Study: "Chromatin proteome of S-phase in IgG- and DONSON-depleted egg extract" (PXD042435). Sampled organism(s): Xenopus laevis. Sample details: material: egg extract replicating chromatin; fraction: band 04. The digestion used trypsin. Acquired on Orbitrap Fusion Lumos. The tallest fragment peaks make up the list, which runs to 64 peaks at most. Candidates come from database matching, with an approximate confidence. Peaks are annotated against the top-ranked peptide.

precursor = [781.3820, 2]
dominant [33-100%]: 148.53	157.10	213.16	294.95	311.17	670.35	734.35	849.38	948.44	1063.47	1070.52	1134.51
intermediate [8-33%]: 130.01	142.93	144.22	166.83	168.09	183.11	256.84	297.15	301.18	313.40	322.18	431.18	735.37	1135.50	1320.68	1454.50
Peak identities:
m/z 734.35: y6
m/z 1134.51: y10
m/z 1063.47: y9
m/z 670.35: y6-CH4SO
m/z 849.38: y7
m/z 157.10: b2
m/z 948.44: y8
m/z 297.15: b4-H2O
Putative peptide: VGASLADVDPM[Oxidation]SLDR, probable
Bonds covered: 6 of 14
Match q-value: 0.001
Order taken from the database: V1-G2, A3-L5, P10-R15